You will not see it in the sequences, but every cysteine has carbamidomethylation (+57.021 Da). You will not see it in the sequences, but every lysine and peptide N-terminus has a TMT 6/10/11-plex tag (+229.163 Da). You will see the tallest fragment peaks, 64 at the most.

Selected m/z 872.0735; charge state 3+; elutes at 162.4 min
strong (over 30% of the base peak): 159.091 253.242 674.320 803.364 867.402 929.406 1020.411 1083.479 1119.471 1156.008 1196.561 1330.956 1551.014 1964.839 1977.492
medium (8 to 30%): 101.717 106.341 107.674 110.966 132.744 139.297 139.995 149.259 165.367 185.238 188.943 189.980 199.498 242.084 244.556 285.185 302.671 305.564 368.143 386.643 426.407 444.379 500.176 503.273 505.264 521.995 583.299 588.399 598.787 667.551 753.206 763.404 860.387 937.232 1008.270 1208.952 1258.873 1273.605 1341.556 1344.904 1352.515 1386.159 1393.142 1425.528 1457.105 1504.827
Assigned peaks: 867.402 (y5), 1083.479 (y7), 1196.561 (y8), 598.787 (y8²⁺), 674.320 (b4), 803.364 (b5), 860.387 (b6), 1020.411 (b7), 1119.471 (b8), 159.091 (Imm-W)
Best hit: AEDEEGCVWLLSESKDCE [90%]
Elemental formula: C104[13C]8H174N24[15N]2O41S2; Calculated monoisotopic mass: 2613.1980 Da; Precursor mass error: +0.2 ppm; Cleavages seen: 8 of 17; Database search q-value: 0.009; Protein match: Uncharacterized protein (AM593_04984, A0A3R5Q1G5); Protein positions: 101-118; Peptide ends: one end was not made by the enzyme; Residues the ladder does not order: A1-E4, W9-L10, S12-E13, S14-E18

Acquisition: In terms of species, the sample is from Mytilus galloprovincialis. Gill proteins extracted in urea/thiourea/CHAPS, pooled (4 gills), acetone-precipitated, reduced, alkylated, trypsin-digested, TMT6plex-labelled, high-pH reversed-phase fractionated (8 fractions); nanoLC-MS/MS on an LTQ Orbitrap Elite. Enzymatic digestion was performed using trypsin. Acquired on LTQ Orbitrap Elite.